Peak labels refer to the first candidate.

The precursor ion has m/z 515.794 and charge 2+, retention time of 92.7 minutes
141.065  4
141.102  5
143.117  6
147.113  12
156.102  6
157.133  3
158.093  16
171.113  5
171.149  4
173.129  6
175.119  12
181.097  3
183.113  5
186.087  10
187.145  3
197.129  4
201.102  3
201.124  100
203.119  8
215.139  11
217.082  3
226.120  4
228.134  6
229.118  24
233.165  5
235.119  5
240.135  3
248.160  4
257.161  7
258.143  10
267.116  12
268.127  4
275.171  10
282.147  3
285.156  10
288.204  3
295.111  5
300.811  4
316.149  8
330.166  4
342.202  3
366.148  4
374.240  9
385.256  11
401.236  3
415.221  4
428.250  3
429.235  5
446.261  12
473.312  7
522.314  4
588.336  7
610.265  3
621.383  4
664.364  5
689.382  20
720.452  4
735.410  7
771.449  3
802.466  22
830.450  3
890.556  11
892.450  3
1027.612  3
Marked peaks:
147.113 → y1
275.171 → y2
374.240 → y3
473.312 → y4
588.336 → y5
689.382 → y6
802.466 → y7
229.118 → b2
342.202 → b3
257.161 → y2-H2O
258.143 → y2-NH3
201.124 → a2
187.145 → internal LT-CO
197.129 → internal LT-H2O
215.139 → internal LT
217.082 → internal TD
228.134 → internal VQ
316.149 → internal TDV
330.166 → internal LTD
415.221 → internal TDVV
429.235 → internal LTDV
Hits:
  DILTDVVQK [99%]
Modifications: none
Formula: C45H79N11O16
Calculated monoisotopic mass: 1029.5706 Da
Explained intensity: 53%
Backbone bonds with an ion: 7 of 8
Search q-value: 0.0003
Species: Rattus norvegicus
Measured neutral mass: 1029.573 Da
Another precursor seems to contribute: NAVVQGLEQPHGLVVHPLR (4+, m/z 516.54): y1 175.119, b2 186.087, b3 285.156, y2 288.204, y3 385.256, y4 522.314, y5 621.383, y6 720.452, y8 890.556, y9 1027.612

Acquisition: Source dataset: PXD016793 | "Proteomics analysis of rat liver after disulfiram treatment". Origin (species): Rattus norvegicus. Experimental condition: strain: Sprague-Dawley; material: liver; treatment: disulfiram; dose: 100 mg/kg body weight; medium: standard diet; time: 12 weeks. The digest was prepared with trypsin. MS/MS on Q Exactive, fragmentation by HCD.